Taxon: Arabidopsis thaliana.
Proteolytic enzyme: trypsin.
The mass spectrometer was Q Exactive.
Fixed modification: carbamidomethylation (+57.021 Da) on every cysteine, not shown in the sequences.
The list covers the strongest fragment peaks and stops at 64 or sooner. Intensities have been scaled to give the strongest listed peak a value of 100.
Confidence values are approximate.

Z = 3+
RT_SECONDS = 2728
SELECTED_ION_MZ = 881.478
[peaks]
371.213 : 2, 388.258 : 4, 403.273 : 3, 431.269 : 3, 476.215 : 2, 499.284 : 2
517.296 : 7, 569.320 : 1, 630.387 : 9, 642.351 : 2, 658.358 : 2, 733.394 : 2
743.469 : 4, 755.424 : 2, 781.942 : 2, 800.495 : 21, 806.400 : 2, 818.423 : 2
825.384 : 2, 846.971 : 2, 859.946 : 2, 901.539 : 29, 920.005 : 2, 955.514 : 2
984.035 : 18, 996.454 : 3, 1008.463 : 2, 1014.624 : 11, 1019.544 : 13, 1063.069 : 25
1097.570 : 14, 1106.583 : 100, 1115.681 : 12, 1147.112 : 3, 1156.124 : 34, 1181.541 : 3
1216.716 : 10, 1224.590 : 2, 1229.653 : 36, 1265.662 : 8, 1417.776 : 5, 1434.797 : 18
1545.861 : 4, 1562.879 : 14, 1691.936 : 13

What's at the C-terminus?
Lysine, i.e. K.

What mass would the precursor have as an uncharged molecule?
A neutral mass of 2641.412 Da follows from (m/z − 1.00728) × 3.

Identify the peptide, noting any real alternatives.
LAFVSSAGAFEKW(+31.99)TTLTGLLEQLK
Confidence in the match: 90%
Lower-ranked matches: none

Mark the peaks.
  1106.583 y_20^2
  1229.653 y_22^2
  1156.124 y_21^2
  901.539 y_8
  1063.069 y_19^2
  800.495 y_7
  984.035 y_17^2
  1434.797 y_12
  1097.570 y_20-H2O^2
  1562.879 y_13
  1691.936 y_14
  1019.544 y_18^2
  1115.681 y_10
  1014.624 y_9
  1216.716 y_11
  630.387 y_5
  517.296 y_4
  1417.776 y_12-NH3
  743.469 y_6
  388.258 y_3
  1545.861 y_13-NH3
  403.273 a_4
  1147.112 y_21-H2O^2
  431.269 b_4
  920.005 y_15^2
  806.400 b_15-NH3^2
  955.514 y_16^2
  476.215 int. EKW(+31.99)
  499.284 y_4-H2O
  781.942 y_13^2
  733.394 b_8
  658.358 b_7-H2O

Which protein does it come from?
Thylakoid lumenal 16.5 kDa protein, chloroplastic (At4g02530, O22773), residues 191 to 214 (other genes whose proteins hold it: 3).

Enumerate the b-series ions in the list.
b4 and b8.

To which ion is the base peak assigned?
mz=1106.583; ion=y_20^2; description=the last 20 residues (SSAGAFEKWTTLTGLLEQLK), charge 2+

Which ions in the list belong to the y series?
y3, y4, y5, y6, y7, y8, y9, y10, y11, y12, y13, y14, y15, y16, y17, y18, y19, y20, y21 and y22.